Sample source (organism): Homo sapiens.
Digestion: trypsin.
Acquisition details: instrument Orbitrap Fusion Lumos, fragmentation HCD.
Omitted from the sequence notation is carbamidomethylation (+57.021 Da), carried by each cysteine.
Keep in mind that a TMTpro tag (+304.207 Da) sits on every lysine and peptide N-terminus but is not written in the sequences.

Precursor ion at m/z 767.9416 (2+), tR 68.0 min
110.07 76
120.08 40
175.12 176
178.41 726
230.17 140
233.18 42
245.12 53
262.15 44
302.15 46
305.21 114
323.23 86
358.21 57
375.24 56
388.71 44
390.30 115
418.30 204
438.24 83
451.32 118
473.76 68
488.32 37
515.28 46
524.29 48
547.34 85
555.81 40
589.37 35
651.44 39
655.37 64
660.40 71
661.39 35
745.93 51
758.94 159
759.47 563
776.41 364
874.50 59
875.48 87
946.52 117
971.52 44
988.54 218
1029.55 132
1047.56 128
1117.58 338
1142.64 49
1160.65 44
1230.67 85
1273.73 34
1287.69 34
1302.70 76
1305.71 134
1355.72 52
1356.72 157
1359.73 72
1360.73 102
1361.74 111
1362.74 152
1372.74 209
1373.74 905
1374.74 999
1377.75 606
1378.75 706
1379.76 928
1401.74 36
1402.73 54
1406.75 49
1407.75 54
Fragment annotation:
- 759.47: y7
- 776.41: b4
- 1117.58: y10
- 988.54: y9
- 418.30: b1
- 175.12: y1
- 758.94: precursor-H2O++
- 1029.55: b7-H2O
- 1047.56: b7
- 946.52: b6
- 390.30: a1
- 305.21: whole tag
- 875.48: b5
- 547.34: b2
- 660.40: y6
- 874.50: y8
- 358.21: y3-NH3
- 375.24: y3
- 245.12: y2-NH3
- 1142.64: b8-H2O
- 262.15: y2
- 971.52: y9-NH3
- 1160.65: b8
- 488.32: y4
- 589.37: y5
- 661.39: b3
- 1273.73: b9
Top candidate: IENDVATILSR (confident)
Modifications: only the fixed ones
Elemental formula: C60[13C]7H116N16[15N]2O22
Theoretical neutral mass: 1533.8687 Da
Error: -0.0 ppm
Bond coverage: 10 of 10
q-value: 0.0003
Source protein: Actin-binding protein WASF1 (WASF1, Q92558)
Residues: 527-537